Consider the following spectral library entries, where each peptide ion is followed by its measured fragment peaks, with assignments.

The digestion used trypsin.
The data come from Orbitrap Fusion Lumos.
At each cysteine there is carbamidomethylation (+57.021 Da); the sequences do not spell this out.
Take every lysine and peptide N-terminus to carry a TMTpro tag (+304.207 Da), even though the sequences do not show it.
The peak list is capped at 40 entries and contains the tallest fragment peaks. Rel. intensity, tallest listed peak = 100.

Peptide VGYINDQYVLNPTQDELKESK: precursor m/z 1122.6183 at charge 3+
136.075 : 24.6 <immonium Y>; 226.818 : 53.2
230.169 : 18.6; 305.213 : 28.2 <intact tag>
358.135 : 17.5 <internal NDQ>; 376.288 : 20.5 <a1>
404.282 : 76.5 <b1>; 451.319 : 26.1 <y1>
461.303 : 30.7 <b2>; 483.763 : 35.8
492.277 : 22.6; 538.351 : 45.5 <y2>
547.792 : 25.8; 550.352 : 16.8 <y4(2+)>
596.372 : 18.1 <a3>; 606.892 : 15.4 <y5(2+)>
624.367 : 91.1 <b3>; 629.324 : 69.4
667.392 : 39.1 <y3>; 671.415 : 35.7 <y6(2+)>
737.450 : 90.1 <b4>; 851.493 : 41.1 <b5>
892.006 : 100.0 <y10(2+)>; 949.024 : 43.0 <y11(2+)>
966.519 : 81.7 <b6>; 1005.567 : 20.8 <y12(2+)>
1094.577 : 81.0 <b7>; 1099.698 : 30.9 <y4>
1116.620 : 15.5 <p-H2O(3+)>; 1257.638 : 66.8 <b8>
1356.708 : 49.4 <b9>; 1456.840 : 20.7 <y7>
1469.790 : 32.2 <b10>; 1583.835 : 35.6 <b11>
1602.860 : 15.1; 1603.354 : 52.2
1605.353 : 20.3; 1622.865 : 15.2
1783.008 : 55.6 <y10>; 2981.642 : 16.1
Posterior probability: 99%

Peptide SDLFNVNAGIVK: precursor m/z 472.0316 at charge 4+
226.816 : 21.6; 226.832 : 7.7
227.103 : 7.6; 230.170 : 5.7
293.698 : 4.7; 305.214 : 9.0 <intact tag>
350.239 : 15.3; 369.206 : 8.9
376.251 : 24.3; 388.287 : 5.9
451.320 : 49.7 <y1>; 489.335 : 57.4
491.298 : 16.7; 507.273 : 23.4 <b2>
550.388 : 19.8 <y2>; 592.868 : 5.3
620.357 : 24.9 <b3>; 626.883 : 40.2
628.386 : 40.0; 628.888 : 44.6
629.390 : 56.2; 629.890 : 63.2
715.430 : 46.1; 716.434 : 100.0
767.426 : 9.8 <b4>; 801.522 : 10.5
828.512 : 5.5; 829.517 : 28.8
881.468 : 12.9 <b5>; 1091.619 : 15.4
1095.621 : 11.9; 1097.639 : 13.8
1099.648 : 16.4; 1101.653 : 13.3 <y8-NH3>
1103.654 : 19.5; 1105.656 : 13.4
1125.636 : 4.8; 1127.638 : 5.5
1129.653 : 4.9; 1133.653 : 7.0
Posterior probability: 99%

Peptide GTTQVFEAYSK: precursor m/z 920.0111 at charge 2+
226.814 : 34.0; 226.830 : 28.8
230.170 : 18.4; 233.178 : 14.4
305.213 : 23.3 <intact tag>; 362.235 : 12.5 <b1>
418.297 : 9.3; 451.320 : 45.2 <y1>
463.283 : 20.1 <b2>; 538.351 : 50.2 <y2>
564.329 : 25.0 <b3>; 664.391 : 10.9 <a4>
665.450 : 8.6; 692.390 : 70.7 <b4>
701.414 : 44.4 <y3>; 763.463 : 17.3 <a5>
772.452 : 45.2 <y4>; 791.457 : 71.9 <b5>
793.505 : 9.6; 805.431 : 10.2
901.492 : 34.6 <y5>; 911.009 : 21.8 <p-H2O(2+)>
938.523 : 36.9 <b6>; 1039.566 : 8.2 <a7>
1046.575 : 9.0; 1048.561 : 54.4 <y6>
1067.568 : 54.8 <b7>; 1138.605 : 51.1 <b8>
1147.636 : 18.8 <y7>; 1273.669 : 10.0 <a9>
1275.680 : 11.0 <y8>; 1301.671 : 26.0 <b9>
1376.733 : 7.9 <y9>; 1388.705 : 11.5 <b10>
1534.798 : 10.0; 1606.839 : 9.5
1660.859 : 11.9; 1677.881 : 100.0
1681.884 : 46.3; 1683.901 : 54.2
Posterior probability: 99%

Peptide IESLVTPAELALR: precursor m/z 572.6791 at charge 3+
141.102 : 2.7 <internal PA-CO>; 169.097 : 4.7 <internal PA>
173.128 : 3.4 <internal SL-CO>; 175.118 : 8.3 <y1>
201.123 : 6.3 <internal SL>; 226.816 : 21.9
226.832 : 5.9; 298.139 : 11.1 <internal PAE>
305.214 : 5.0 <intact tag>; 308.685 : 4.2
359.239 : 5.8 <y3>; 385.231 : 27.9 <y7(2+)>
390.305 : 4.8 <a1>; 399.185 : 2.5 <internal TPAE>
404.282 : 7.0; 411.224 : 5.3 <internal PAEL>
418.298 : 14.9 <b1>; 435.755 : 4.9 <y8(2+)>
472.323 : 17.9 <y4>; 474.290 : 5.7
482.260 : 4.1 <internal PAELA>; 547.340 : 21.1 <b2>
567.350 : 2.5; 595.343 : 2.6 <internal PAELAL>
601.364 : 23.0 <y5>; 606.377 : 2.8 <a3>
616.363 : 29.0 <b3-H2O>; 633.371 : 3.1
634.373 : 66.7 <b3>; 672.402 : 28.8 <y6>
719.462 : 17.0 <a4>; 729.446 : 15.4 <b4-H2O>
747.456 : 72.7 <b4>; 769.454 : 100.0 <y7>
826.475 : 11.9; 846.526 : 17.8 <b5>
870.503 : 29.3 <y8>; 929.560 : 2.6 <b6-H2O>
947.574 : 4.6 <b6>; 969.569 : 6.8 <y9>
Posterior probability: 99%

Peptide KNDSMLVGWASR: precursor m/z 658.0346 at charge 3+
175.119 : 51.2 <y1>; 226.814 : 16.1
226.830 : 14.8; 230.170 : 15.6
360.152 : 8.1; 451.319 : 7.9
452.283 : 22.5; 483.798 : 20.8 <b3(2+)>
565.367 : 20.3; 576.287 : 15.8 <y5>
592.833 : 16.6 <b5(2+)>; 620.298 : 7.8
649.374 : 14.5 <b6(2+)>; 652.364 : 9.0 <p-NH3(3+)>
675.357 : 8.1 <y6>; 696.404 : 8.9
727.421 : 12.6 <b8(2+)>; 751.337 : 12.8
840.461 : 15.0; 864.422 : 22.1
900.479 : 10.5; 905.982 : 40.8
906.483 : 79.9; 908.488 : 39.0
908.990 : 58.1; 1006.511 : 32.0 <y9>
1086.526 : 14.0; 1141.585 : 21.7
1143.558 : 12.2; 1154.562 : 100.0
1157.570 : 27.8; 1158.572 : 48.2
1159.577 : 49.4; 1160.579 : 90.6
1236.584 : 9.0; 1649.825 : 15.9
1650.822 : 28.3; 1657.837 : 9.9
1658.837 : 12.1; 1661.852 : 20.2
Posterior probability: 99%